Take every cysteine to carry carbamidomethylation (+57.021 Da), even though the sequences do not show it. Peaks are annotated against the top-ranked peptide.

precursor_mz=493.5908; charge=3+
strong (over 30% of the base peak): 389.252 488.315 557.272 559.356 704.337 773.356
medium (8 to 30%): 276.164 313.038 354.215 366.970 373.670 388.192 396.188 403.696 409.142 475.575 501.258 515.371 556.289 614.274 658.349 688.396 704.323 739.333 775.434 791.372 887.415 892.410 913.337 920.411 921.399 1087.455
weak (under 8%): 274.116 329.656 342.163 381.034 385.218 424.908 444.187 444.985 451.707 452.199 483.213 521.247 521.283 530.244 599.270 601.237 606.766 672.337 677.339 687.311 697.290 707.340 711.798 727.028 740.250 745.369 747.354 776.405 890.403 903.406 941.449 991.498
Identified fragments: 276.164 is y2, 389.252 is y3, 488.315 is y4, 559.356 is y5, 688.396 is y6, 775.434 is y7, 385.218 is b3, 557.272 is b5, 704.337 is b6, 791.372 is b7, 396.188 is b7++, 920.411 is b8, 483.213 is b4-NH3, 687.311 is b6-NH3, 773.356 is b7-H2O, 451.707 is b8-H2O++, 452.199 is b8-NH3++, 892.410 is a8, 444.187 is internal RDDG
Likeliest peptide: LRDDGFSEAVLTR
Match confidence: secure
Molecular formula: C63H103N19O22
Precursor error: -1.3 ppm
Protein match: Xanthine dehydrogenase accessory protein XdhC (CCNA_02700, A0A0H3C9S7)
Residues: 281-293

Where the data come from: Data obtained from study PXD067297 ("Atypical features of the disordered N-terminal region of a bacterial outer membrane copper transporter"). Taxonomy: Caulobacter vibrioides NA1000. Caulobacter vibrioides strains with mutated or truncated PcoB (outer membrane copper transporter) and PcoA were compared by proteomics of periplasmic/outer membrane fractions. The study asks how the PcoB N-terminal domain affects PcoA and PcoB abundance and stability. Sample conditions: strain: NA1000; medium: PYE. Protein digestion was performed with trypsin. Acquisition instrument: timsTOF Pro.